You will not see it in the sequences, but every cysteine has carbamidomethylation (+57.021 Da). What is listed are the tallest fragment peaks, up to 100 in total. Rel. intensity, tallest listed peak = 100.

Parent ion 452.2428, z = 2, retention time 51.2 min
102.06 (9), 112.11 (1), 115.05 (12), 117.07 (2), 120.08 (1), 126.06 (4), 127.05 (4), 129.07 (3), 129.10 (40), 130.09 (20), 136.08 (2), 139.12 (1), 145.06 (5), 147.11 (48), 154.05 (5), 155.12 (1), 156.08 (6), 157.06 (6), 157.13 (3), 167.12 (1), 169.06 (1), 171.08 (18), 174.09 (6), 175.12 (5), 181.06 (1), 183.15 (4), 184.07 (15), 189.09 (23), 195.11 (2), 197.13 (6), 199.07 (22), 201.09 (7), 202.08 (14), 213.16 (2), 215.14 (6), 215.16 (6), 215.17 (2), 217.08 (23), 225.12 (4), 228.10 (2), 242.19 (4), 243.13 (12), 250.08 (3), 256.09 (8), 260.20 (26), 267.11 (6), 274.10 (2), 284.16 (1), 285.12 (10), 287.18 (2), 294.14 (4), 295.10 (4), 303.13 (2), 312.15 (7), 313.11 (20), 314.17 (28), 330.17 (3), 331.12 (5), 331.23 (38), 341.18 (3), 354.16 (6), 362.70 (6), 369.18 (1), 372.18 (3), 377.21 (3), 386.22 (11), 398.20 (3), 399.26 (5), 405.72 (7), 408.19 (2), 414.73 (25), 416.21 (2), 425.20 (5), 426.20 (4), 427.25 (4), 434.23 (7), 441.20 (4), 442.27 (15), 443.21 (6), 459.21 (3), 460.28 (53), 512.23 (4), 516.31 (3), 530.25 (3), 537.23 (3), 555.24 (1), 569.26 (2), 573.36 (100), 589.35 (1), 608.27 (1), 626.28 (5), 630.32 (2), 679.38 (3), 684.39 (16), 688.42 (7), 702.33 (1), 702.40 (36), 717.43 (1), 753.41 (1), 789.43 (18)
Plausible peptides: {"GGSEIEALK": "confident, 99%"}
Modifications: none; Chemical formula: C38H66N10O15; Calculated mass: 902.4709 Da; Error: +0.1 ppm; Share of listed intensity explained: 79%; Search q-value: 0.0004; From protein: Small ribosomal subunit protein uS3 (rpsC, B9L6M7); Location: 80-88; Measured neutral mass: 902.471 Da
What each peak is: 102.06 imm. E; 115.05 b2; 117.07 internal GS-CO; 127.05 internal GS-H2O; 129.10 y1-H2O; 130.09 y1-NH3; 145.06 internal GS; 147.11 y1; 174.09 a3; 184.07 b3-H2O; 189.09 internal SE-CO; 199.07 internal SE-H2O; 201.09 internal EA; 202.08 b3; 215.14 internal EI-CO; 217.08 internal SE; 225.12 internal EI-H2O; 242.19 y2-H2O; 243.13 internal EI; 256.09 internal GSE-H2O; 260.20 y2; 274.10 internal GSE; 287.18 y5++; 303.13 a4; 312.15 internal SEI-H2O; 313.11 b4-H2O; 314.17 internal IEA; 330.17 internal SEI; 331.12 b4; 331.23 y3; 354.16 internal EIE-H2O; 372.18 internal EIE; 386.22 y7-H2O++; 414.73 y8-H2O++; 426.20 b5-H2O; 427.25 internal IEAL; 442.27 y4-H2O; 443.21 internal EIEA; 459.21 internal SEIE; 460.28 y4; 555.24 b6-H2O; 573.36 y5; 626.28 b7-H2O; 684.39 y6-H2O; 702.40 y6; 789.43 y7

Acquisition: Biological source: Nautilia sp. PV-1. Recorded for this sample: strain: PV-1; material: cells; genome: NZ_CP026530. The peptides result from digestion with trypsin. Acquired on Q Exactive HF.